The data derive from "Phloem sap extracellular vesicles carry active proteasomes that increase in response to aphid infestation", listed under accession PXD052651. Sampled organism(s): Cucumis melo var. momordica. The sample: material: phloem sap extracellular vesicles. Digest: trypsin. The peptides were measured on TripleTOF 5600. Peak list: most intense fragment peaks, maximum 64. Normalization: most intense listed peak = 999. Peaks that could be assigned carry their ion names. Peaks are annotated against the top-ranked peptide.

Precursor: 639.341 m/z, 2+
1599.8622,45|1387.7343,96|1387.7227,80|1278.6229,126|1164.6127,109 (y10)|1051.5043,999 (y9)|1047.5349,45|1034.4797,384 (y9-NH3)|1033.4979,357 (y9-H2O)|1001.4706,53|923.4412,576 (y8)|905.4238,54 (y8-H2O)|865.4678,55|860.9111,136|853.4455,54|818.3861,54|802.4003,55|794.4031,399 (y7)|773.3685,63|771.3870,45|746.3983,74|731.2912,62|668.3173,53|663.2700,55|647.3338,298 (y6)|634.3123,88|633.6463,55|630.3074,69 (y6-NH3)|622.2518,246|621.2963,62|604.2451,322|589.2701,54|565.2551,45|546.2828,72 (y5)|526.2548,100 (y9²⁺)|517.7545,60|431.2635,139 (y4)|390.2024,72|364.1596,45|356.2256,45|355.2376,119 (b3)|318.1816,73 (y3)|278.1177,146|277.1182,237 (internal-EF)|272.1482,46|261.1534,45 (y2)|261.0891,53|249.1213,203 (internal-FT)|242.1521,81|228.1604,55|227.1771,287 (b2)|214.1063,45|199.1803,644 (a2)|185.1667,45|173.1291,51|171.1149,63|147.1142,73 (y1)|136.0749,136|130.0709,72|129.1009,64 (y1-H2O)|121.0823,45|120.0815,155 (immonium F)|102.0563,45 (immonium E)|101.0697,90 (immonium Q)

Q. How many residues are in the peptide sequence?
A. The peptide is 11 residues long.

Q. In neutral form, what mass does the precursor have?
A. (m/z − 1.00728) × 2 = 1276.667 Da.

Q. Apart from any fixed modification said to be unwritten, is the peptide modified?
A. No modifications to list.

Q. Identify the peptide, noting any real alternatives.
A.
  IIQEFTDLGNK (prob. 99%)

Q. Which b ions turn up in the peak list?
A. b2 and b3.